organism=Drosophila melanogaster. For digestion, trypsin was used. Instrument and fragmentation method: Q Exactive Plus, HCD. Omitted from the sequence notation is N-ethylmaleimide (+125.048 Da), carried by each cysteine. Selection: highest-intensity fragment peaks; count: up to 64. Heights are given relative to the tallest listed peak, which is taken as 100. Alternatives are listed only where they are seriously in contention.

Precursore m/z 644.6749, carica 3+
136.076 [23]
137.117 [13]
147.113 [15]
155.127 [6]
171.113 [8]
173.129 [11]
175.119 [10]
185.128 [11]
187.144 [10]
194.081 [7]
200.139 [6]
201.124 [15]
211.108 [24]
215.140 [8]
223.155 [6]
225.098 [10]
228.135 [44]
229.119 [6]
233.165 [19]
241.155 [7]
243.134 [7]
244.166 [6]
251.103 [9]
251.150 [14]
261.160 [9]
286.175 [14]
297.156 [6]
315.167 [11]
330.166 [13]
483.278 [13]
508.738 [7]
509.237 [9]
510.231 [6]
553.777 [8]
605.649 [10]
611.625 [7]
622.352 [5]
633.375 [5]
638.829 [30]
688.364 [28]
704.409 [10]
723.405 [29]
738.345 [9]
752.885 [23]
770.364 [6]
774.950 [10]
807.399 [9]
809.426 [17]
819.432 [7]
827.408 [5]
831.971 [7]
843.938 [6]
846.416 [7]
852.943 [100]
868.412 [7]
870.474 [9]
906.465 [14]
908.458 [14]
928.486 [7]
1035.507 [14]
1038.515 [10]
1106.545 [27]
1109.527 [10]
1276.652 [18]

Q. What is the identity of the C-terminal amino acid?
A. Residue: lysine (K).

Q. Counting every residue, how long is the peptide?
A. The peptide is 19 residues long.

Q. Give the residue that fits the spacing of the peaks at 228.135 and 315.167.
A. The spacing comes out at 87.032. That corresponds to serine (S), residue mass 87.032.

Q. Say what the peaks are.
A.
- y1, 147.113
- int. GI, 171.113
- int. SL-28, 173.129
- int. IA, 185.128
- a2, 200.139
- int. SL, 201.124
- b2-17, 211.108
- int. LE-28, 215.140
- b2, 228.135
- int. EV, 229.119
- int. LE, 243.134
- b3-18, 297.156
- b3, 315.167
- int. SLE, 330.166
- y11^2+, 553.777
- y6, 633.375
- y13^2+, 638.829
- y14^2+, 688.364
- y7, 704.409
- y15^2+, 752.885
- y16^2+, 809.426
- y8, 819.432
- y17-18^2+, 843.938
- y17^2+, 852.943
- y9, 906.465
- y18-17^2+, 908.458
- y10, 1035.507
- y11, 1106.545
- y13, 1276.652

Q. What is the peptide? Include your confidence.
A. VQSLEVGIAESDASAATRK
How sure: 0.99

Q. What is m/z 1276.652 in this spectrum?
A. The identity of the m/z 1276.652 peak is y13: the last 13 residues (GIAESDASAATRK), charge 1+.